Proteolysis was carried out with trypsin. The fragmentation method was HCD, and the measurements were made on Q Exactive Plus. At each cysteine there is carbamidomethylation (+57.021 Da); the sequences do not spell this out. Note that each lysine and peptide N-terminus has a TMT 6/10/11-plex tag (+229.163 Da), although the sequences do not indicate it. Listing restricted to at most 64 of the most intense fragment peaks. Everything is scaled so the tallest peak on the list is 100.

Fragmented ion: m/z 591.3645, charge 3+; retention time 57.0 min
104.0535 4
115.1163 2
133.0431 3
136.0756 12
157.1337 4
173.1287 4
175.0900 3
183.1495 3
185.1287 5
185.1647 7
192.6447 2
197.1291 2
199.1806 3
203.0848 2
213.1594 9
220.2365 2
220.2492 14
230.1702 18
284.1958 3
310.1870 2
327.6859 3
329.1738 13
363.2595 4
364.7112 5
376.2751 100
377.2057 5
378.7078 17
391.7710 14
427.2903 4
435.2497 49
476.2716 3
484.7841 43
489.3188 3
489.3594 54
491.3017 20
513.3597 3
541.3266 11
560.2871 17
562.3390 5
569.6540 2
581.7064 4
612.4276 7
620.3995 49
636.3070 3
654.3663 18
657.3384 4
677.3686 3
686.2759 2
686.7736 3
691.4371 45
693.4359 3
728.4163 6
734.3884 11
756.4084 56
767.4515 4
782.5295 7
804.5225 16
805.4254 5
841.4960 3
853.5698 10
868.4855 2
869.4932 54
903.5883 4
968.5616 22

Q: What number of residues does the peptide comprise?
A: It has 12 residues.

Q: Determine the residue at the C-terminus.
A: Lysine (K).

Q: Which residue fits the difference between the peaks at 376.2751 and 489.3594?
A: The step is 113.0843; leucine or isoleucine (L/I) has residue mass 113.0841 and matches it.

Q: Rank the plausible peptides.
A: SNEPVIVLAMLK
Estimated probability: 99%

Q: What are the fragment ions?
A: {"376.2751": "y1", "489.3594": "y2", "620.3995": "y3", "691.4371": "y4", "804.5225": "y5", "903.5883": "y6", "560.2871": "b3", "657.3384": "b4", "756.4084": "b5", "869.4932": "b6", "968.5616": "b7", "728.4163": "a5", "841.4960": "a6", "157.1337": "internal-LA-CO", "175.0900": "internal-AM-CO", "185.1287": "internal-LA", "185.1647": "internal-VI-CO", "197.1291": "internal-PV", "203.0848": "internal-AM", "213.1594": "internal-VI", "284.1958": "internal-VLA", "104.0535": "M immonium", "230.1702": "whole tag"}

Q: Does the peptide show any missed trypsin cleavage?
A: No.

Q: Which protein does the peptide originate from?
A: Antibiotic biosynthesis monooxygenase (E8L03_01055, A0ABX6NAH4), residues 128 to 139 (not unique: other genes encoding it, 1).

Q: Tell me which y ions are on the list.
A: y1, y2, y3, y4, y5 and y6.

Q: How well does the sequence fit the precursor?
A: m/z (calc) = 591.3634; error = +1.9 ppm.